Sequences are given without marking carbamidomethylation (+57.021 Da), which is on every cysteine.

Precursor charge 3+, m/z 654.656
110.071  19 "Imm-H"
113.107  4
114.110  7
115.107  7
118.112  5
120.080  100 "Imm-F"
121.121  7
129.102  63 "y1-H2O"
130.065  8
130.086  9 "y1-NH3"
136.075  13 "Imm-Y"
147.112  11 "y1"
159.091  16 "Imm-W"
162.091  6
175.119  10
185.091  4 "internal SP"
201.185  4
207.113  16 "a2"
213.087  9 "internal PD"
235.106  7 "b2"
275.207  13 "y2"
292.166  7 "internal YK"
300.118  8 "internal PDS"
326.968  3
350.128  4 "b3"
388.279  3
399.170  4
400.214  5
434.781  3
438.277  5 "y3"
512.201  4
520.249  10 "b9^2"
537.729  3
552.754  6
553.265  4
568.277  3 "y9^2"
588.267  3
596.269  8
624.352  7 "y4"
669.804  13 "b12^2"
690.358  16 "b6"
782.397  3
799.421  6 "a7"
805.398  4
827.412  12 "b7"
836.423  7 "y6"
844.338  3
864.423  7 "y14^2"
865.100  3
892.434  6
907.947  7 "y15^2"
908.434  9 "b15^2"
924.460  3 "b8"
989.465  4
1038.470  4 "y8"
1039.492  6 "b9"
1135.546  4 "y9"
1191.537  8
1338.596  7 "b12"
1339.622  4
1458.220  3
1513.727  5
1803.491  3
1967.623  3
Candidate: FSDALRHPDSPDWYKK - 0.99
PTMs: none | Molecular formula: C90H128N24O26 | Calculated mass: 1960.9432 Da | Backbone bonds with an ion: 12 of 15 | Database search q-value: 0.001 | Measured neutral mass: 1960.946 Da | Order not shown by the fragments: A4-R6, P11-D12

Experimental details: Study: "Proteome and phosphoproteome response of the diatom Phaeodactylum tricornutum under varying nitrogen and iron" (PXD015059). Experimental condition: organism: Phaeodactylum tricornutum; material: cells. Protease for the digest: trypsin. Note that the instrument was LTQ Orbitrap Velos.